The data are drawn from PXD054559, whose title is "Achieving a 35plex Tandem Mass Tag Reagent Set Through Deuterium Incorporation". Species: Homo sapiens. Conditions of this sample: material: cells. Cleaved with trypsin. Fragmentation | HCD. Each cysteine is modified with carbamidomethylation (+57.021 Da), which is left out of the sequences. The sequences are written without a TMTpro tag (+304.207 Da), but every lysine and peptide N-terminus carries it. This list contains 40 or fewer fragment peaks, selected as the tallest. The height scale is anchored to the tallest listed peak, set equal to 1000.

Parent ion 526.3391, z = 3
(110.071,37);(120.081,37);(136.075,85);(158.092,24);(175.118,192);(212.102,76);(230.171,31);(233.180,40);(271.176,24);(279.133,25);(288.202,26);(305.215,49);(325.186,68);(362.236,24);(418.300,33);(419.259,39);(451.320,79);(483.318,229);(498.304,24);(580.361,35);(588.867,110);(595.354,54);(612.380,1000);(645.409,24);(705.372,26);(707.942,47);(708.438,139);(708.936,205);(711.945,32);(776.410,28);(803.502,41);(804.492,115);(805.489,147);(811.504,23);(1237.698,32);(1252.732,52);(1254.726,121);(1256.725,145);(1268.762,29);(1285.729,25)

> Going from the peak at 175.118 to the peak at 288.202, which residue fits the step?
A gap of 113.084 fits leucine or isoleucine (L/I), residue mass 113.084.

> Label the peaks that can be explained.
175.118: y1+ +R
288.202: y2+ +I
612.380: y5+ +PNI
580.361: y7++ +KD
418.300: b1+ +L
483.318: b3++ +KD
588.867: b5++ +PN
645.409: b6++ +I
158.092: y1-NH3+
271.176: y2-NH3+
498.304: y4-NH3+
595.354: y5-NH3+
212.102: PN internal
325.186: PNI internal
305.215: cleaved tag

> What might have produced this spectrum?
LKDPNIIR, secure

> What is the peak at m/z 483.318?
The peak at m/z 483.318 is the ion b3++, which here means the first 3 residues (LKD), charge 2+.

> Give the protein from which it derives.
Epithelial discoidin domain-containing receptor 1 (DDR1, Q08345), residues 679 to 686.